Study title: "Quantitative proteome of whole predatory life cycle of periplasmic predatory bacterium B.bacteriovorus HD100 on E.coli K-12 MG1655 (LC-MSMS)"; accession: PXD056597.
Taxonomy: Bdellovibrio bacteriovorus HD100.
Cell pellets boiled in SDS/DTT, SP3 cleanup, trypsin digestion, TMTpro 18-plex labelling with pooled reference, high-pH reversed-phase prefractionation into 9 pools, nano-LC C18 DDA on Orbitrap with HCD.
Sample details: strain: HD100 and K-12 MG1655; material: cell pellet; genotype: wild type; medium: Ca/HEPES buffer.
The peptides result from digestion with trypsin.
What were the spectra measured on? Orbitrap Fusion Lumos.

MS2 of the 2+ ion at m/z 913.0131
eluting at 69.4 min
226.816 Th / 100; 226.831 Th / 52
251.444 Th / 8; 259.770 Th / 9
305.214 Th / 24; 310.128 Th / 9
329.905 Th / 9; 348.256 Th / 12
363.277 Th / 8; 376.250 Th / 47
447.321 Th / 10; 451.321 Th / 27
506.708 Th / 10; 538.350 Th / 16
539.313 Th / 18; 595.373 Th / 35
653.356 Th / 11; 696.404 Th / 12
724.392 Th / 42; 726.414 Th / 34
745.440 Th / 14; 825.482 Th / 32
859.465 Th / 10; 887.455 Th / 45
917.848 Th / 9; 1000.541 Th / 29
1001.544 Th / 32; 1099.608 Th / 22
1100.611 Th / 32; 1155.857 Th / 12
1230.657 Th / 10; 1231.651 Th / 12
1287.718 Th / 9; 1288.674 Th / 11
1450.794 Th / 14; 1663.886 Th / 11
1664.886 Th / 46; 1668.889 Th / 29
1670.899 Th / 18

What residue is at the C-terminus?
Lysine, i.e. K.

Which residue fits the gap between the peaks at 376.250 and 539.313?
They sit 163.063 apart, and that matches tyrosine (Y) (residue mass 163.063).

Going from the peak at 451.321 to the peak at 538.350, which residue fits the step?
Here the gap is 87.029, a match for serine (S) with its residue mass of 87.032.

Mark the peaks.
451.321 = y1 +K[TMTpro] | 538.350 = y2 +S | 595.373 = y3 +G | 726.414 = y4 +M | 825.482 = y5 +V | 376.250 = b1 +[TMTpro]-A | 539.313 = b2 +Y | 653.356 = b4 +GG | 724.392 = b5 +A | 887.455 = b6 +Y | 1000.541 = b7 +I | 1099.608 = b8 +V | 1230.657 = b9 +M | 348.256 = a1 | 859.465 = a6 | 305.214 = whole tag | 1001.544 = b7 M+1 | 1231.651 = b9 M+1

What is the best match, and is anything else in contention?
1. [TMTpro]-AYGGAYIVMGSK[TMTpro] (prob. 0.99)

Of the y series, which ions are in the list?
y1, y2, y3, y4 and y5.

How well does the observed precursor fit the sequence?
Expected m/z 913.0123; deviation +0.9 ppm.

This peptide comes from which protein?
Propionyl-CoA carboxylase beta chain (pccB, Q6MGR4), residues 409 to 420.

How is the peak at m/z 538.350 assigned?
m/z 538.350 is labelled y2, which refers to the last 2 residues (SK), charge 1+.